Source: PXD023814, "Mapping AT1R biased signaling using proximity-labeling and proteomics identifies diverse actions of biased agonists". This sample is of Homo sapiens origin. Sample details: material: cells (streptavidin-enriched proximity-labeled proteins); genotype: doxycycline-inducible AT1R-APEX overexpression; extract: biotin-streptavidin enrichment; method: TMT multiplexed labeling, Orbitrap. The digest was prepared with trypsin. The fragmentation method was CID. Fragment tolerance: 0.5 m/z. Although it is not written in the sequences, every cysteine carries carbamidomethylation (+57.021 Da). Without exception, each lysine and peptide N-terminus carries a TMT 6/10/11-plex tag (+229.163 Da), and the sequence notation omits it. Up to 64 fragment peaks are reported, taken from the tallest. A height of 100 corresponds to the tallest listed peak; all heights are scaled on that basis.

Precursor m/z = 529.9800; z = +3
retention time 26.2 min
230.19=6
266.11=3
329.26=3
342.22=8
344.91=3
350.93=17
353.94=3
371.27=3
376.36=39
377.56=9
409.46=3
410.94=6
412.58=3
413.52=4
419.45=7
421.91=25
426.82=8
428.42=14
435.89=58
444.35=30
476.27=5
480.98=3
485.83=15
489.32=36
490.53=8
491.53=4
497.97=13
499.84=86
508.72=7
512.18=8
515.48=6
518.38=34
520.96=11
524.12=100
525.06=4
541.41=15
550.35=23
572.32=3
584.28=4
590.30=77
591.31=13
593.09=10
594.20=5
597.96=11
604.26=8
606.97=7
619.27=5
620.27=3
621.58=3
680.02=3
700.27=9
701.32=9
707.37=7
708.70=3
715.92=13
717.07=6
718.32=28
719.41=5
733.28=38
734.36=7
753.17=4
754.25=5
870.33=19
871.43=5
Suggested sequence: VFQEHQTLK - 99%
Chemical formula: C67[13C]8H120N16[15N]2O19
Cleavages seen: 8 of 8
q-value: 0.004
From protein: Src substrate cortactin (CTTN, Q14247)
Residues: 62-70
Species: Homo sapiens
Neutral mass: 1586.918 Da
Termini: one end was not made by the enzyme
Order not fixed by the main ion series: none
Explained peaks:
230.19=6 ?
266.11=3 ?
329.26=3 b1
342.22=8 ?
344.91=3 ?
350.93=17 ?
353.94=3 ?
371.27=3 ?
376.36=39 y1
377.56=9 ?
409.46=3 ?
410.94=6 ?
412.58=3 ?
413.52=4 ?
419.45=7 ?
421.91=25 ?
426.82=8 b5-H2O++
428.42=14 y5++
435.89=58 b5++
444.35=30 ?
476.27=5 b2
480.98=3 ?
485.83=15 ?
489.32=36 y2
490.53=8 ?
491.53=4 ?
497.97=13 ?
499.84=86 b6++
508.72=7 ?
512.18=8 ?
515.48=6 ?
518.38=34 ?
520.96=11 ?
524.12=100 precursor-H2O+++
525.06=4 ?
541.41=15 b7-H2O++
550.35=23 b7++
572.32=3 y3-H2O
584.28=4 ?
590.30=77 y3
591.31=13 y3 13C
593.09=10 ?
594.20=5 ?
597.96=11 b8-H2O++
604.26=8 b3
606.97=7 ?
619.27=5 ?
620.27=3 ?
621.58=3 ?
680.02=3 ?
700.27=9 ?
701.32=9 y4-NH3
707.37=7 ?
708.70=3 ?
715.92=13 ?
717.07=6 ?
718.32=28 y4
719.41=5 y4 13C
733.28=38 b4
734.36=7 b4 13C
753.17=4 ?
754.25=5 ?
870.33=19 b5
871.43=5 b5 13C